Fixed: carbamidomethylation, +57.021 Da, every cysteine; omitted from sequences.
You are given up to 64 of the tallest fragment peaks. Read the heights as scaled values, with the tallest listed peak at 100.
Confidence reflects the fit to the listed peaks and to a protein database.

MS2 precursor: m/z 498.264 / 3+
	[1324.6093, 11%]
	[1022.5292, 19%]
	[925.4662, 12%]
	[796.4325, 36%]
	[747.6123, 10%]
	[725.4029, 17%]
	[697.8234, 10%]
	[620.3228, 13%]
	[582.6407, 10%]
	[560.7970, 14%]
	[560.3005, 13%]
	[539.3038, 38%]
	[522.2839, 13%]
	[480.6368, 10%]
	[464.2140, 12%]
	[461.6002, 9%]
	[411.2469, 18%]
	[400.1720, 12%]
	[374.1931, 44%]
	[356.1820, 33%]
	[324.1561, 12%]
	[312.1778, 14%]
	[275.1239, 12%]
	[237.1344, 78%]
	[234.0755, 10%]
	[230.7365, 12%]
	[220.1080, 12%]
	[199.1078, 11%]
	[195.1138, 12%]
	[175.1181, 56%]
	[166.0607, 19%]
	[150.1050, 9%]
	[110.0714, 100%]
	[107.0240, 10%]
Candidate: VHHPPEASVQVHR (prob. 0.99)
Elemental formula: C65H101N23O18 | Calculated mass: 1491.7695 Da | Intensity explained: 75% | Backbone bonds with an ion: 9 of 12 | Protein match: Latent-transforming growth factor beta-binding protein 3 (LTBP3, Q9NS15) | Location: 232-244 | Observed mass: 1491.770 Da | Order not fixed by the main ion series: V1-H2, P5-E6, S8-V9
Interpreted peaks:
- immonium H, 110.0714
- b2, 237.1344
- y1, 175.1181
- b3, 374.1931
- y4, 539.3038
- y7, 796.4325
- b3-H2O, 356.1820
- y9, 1022.5292
- y3, 411.2469
- y6, 725.4029
- y10++ isotope, 560.7970
- y2, 312.1778
- y10++, 560.3005
- y4-NH3, 522.2839
- y11-NH3++, 620.3228
- int. PPE, 324.1561
- int. HH, 275.1239
- int. PP, 195.1138

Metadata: The biological source of the sample is Homo sapiens. The peptides come from proteins digested with trypsin. Mass spectrometer: Q Exactive. Fragmentation method: HCD.